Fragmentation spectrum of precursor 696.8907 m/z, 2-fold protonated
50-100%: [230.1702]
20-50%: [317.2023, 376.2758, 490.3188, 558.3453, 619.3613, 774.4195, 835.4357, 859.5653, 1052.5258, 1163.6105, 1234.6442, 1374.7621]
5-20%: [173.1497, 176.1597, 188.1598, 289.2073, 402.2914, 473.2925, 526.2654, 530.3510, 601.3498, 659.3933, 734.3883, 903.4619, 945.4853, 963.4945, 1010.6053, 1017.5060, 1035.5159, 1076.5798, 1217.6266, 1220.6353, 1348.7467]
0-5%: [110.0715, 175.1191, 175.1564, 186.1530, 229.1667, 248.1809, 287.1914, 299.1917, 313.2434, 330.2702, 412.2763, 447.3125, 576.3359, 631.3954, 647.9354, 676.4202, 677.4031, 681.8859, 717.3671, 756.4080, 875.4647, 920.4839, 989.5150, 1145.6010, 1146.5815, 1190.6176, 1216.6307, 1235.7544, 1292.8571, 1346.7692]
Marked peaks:
| m/z | ion |
|---|---|
| 230.1702 | whole tag |
| 774.4195 | b(5) |
| 619.3613 | y(3) |
| 317.2023 | b(1) |
| 835.4357 | y(5) |
| 558.3453 | b(3) |
| 490.3188 | y(2) |
| 376.2758 | y(1) |
| 903.4619 | b(6) |
| 1076.5798 | y(7) |
| 963.4945 | y(6) |
| 734.3883 | y(4) |
| 402.2914 | a(2) |
| 1017.5060 | b(7) |
| 659.3933 | b(4) |
| 289.2073 | a(1) |
| 530.3510 | a(3) |
| 601.3498 | y(3)-H2O |
| 945.4853 | y(6)-H2O |
| 473.2925 | y(2)-NH3 |
| 875.4647 | a(6) |
| 631.3954 | a(4) |
| 412.2763 | b(2)-H2O |
| 989.5150 | a(7) |
| 756.4080 | b(5)-H2O |
| 717.3671 | y(4)-NH3 |
Leading candidate: [+229.1629]-SLQTDENK[+229.1629], 99%
Elemental formula: C53[13C]8H103N13[15N]2O21; Error: +0.5 ppm; Intensity explained: 64%; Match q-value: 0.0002; Protein match: Energy-coupling factor transporter ATP-binding protein EcfA2 (ecfA2, Q99S48); Protein positions: 190-197

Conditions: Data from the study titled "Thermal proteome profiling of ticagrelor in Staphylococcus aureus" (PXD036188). The sample derives from Staphylococcus aureus. Two-dimensional thermal proteome profiling (temperature and ticagrelor concentration) was used to find proteins whose stability or abundance changes when Staphylococcus aureus lysate or live cells are exposed to the antiplatelet drug ticagrelor. This was part of a study of drug combinations in Gram-positive bacteria, where ticagrelor synergised with cationic antibiotics. Cells or lysate treated with ticagrelor doses, heated across a temperature range; soluble protein collected, processed by modified SP3, trypsin-digested, TMT-labelled, analysed by shotgun LC-MS/MS on a Q Exactive Orbitrap. Conditions of this sample: tmt mix: ticagrelor doses and temperatures (2D thermal proteome profiling). The sample was digested using trypsin. Analysis was carried out on Q Exactive.